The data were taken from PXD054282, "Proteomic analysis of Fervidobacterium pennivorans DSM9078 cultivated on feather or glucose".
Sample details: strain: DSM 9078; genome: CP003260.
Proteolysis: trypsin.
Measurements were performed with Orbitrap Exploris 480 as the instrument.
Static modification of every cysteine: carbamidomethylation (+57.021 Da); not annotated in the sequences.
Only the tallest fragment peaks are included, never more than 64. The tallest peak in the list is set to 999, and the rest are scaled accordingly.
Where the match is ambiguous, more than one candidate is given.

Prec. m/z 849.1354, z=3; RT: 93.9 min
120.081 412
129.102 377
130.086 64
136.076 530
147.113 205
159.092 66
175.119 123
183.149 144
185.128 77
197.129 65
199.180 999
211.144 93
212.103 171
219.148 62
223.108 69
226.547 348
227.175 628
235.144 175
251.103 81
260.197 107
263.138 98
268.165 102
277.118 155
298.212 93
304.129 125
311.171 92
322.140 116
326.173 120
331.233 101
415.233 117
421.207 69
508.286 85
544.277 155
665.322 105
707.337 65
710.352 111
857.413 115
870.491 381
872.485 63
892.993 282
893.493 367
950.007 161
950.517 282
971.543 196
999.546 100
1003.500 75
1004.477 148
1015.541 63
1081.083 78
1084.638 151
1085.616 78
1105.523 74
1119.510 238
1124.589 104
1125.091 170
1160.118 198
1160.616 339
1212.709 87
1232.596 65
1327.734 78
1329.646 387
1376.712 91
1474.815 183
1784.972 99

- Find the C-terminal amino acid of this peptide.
  K = lysine.

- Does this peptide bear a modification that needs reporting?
  Negative.

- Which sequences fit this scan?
  1. LLASYVNPNVFDKLTPAELEALK - 99%

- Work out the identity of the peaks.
  147.113,y1 +K
260.197,y2 +L
331.233,y3 +A
870.491,y8
971.543,y9 +T
1084.638,y10 +L
1212.709,y11 +K
1327.734,y12 +D
1474.815,y13 +F
1784.972,y16 +PNV
892.993,y16(2+)
950.007,y17(2+) +N
999.546,y18(2+) +V
1081.083,y19(2+) +Y
1124.589,y20(2+) +S
1160.118,y21(2+) +A
227.175,b2 +LL
298.212,b3 +A
129.102,y1-H2O
130.086,y1-NH3
199.180,a2
185.128,internal LA
212.103,internal NP
223.108,internal SY-CO
235.144,internal YV-CO
251.103,internal SY
263.138,internal YV
304.129,internal ASY-H2O
311.171,internal VNP
322.140,internal ASY
421.207,internal ASYV
120.081,immonium F
136.076,immonium Y
893.493,y16(2+) iso1
1125.091,y20(2+) iso1
1160.616,y21(2+) iso1

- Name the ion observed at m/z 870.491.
  The peak at m/z 870.491 belongs to y8, i.e. the last 8 residues (PAELEALK), charge 1+.

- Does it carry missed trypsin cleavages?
  Count: 1. Location: after K13.

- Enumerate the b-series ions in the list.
  b2 and b3.

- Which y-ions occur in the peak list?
  y1, y2, y3, y8, y9, y10, y11, y12, y13, y16, y17, y18, y19, y20 and y21.